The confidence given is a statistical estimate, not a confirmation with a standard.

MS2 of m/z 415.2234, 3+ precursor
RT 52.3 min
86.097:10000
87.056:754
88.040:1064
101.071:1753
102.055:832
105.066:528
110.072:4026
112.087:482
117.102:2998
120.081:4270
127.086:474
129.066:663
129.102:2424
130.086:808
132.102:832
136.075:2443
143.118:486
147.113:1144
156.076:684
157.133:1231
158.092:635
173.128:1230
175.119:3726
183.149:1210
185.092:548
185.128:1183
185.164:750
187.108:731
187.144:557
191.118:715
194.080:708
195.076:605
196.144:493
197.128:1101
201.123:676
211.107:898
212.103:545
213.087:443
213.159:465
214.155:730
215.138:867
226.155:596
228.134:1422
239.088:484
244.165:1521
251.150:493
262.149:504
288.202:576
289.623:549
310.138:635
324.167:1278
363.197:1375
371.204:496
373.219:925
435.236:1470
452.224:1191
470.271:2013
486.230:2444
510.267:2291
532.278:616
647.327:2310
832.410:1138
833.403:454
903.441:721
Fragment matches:
y(1) +R	175.119
y(2) +S	262.149
y(3) +T	363.197
y(4) +F	510.267
y(5) +H	647.327
y(5)++	324.167
y(7) +GQ	832.410
y(8) +A	903.441
y(8)++	452.224
b(2) +VQ	228.134
y(1)-NH3	158.092
b(2)-NH3	211.107
int. AG	129.066
int. LA-CO	157.133
int. LA	185.128
L/I immonium	86.097
Q immonium	101.071
H immonium	110.072
R-NH3 immonium	112.087
F immonium	120.081
Best hit: VQLAGQHFTSR (prob. 99%)
Mods: none; Molecular formula: C54H86N18O16; Calculated monoisotopic mass: 1242.6469 Da; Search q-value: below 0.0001; Order taken from the database: V1-Q2, G5-Q6

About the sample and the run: The biological source of the sample is Danio rerio. Experimental condition: material: whole larvae; time: 6 days post fertilization. Cleaved with trypsin. For these measurements the instrument was Q Exactive.